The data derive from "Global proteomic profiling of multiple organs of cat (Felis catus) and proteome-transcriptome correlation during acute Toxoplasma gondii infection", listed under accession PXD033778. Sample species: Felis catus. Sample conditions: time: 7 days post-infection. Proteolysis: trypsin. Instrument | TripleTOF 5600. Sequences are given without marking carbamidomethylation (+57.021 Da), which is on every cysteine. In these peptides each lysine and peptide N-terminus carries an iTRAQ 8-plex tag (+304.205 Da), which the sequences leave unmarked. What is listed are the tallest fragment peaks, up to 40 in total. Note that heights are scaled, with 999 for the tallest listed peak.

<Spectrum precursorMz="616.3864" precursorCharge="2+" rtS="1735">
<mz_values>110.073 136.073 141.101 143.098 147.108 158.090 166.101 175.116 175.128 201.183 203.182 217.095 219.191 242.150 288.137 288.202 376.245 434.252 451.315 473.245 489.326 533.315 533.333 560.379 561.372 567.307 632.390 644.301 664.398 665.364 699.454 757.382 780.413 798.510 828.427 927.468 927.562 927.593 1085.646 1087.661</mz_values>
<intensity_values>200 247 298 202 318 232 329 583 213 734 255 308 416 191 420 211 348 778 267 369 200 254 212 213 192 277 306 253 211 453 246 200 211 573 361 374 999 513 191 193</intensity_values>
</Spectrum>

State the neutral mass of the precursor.
The expression (m/z − 1.00728) × 2 evaluates to 1230.758 Da.

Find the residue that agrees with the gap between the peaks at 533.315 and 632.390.
gap=99.075; residue=valine (V); residue mass=99.068

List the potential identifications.
1) EVVIQAIR, probability 0.99

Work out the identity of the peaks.
927.562 = b6-NH3; 434.252 = b1; 175.116 = y1; 798.510 = y7; 632.390 = b3; 533.315 = b2; 699.454 = y6; 158.090 = y1-NH3; 288.202 = y2

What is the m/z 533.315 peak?
The ion observed at m/z 533.315 is b2. It represents the first 2 residues (EV), charge 1+.

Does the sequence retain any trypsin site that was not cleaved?
Zero missed sites.

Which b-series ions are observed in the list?
b1, b2 and b3.

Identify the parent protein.
Rap guanine nucleotide exchange factor 2 (RAPGEF2, A0ABI7X5I5), residues 793 to 800.